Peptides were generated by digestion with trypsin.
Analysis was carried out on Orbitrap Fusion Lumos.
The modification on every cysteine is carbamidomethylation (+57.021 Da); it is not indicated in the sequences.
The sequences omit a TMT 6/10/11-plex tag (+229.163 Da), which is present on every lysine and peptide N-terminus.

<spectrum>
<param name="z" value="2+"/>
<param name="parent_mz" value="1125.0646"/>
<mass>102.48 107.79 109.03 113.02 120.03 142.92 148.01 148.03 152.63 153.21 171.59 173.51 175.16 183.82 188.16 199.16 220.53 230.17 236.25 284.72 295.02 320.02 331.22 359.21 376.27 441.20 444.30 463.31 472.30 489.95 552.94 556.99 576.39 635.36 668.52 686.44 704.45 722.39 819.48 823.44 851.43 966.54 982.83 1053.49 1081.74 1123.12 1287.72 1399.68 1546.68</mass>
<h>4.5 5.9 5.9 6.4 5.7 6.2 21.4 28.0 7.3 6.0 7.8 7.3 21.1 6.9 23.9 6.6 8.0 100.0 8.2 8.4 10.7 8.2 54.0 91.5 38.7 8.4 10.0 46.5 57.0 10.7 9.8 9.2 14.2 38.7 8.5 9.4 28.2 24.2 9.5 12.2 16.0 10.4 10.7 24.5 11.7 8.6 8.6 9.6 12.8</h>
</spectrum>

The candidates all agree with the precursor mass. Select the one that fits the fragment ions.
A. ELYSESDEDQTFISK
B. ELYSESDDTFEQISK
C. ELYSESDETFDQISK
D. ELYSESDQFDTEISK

C
Tally of matched b and y ions: 9 for A, 10 for B, 12 for C and 9 for D.

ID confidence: 99%
Peak labels: y1 (376.27), y2 (463.31), y3 (576.39), y4 (704.45), y5 (819.48), y6 (966.54), b1 (359.21), b2 (472.30), b3 (635.36), b4 (722.39), b5 (851.43), b7 (1053.49), y4-18 (686.44), a1 (331.22), a2 (444.30), a5 (823.44), cleaved tag (230.17)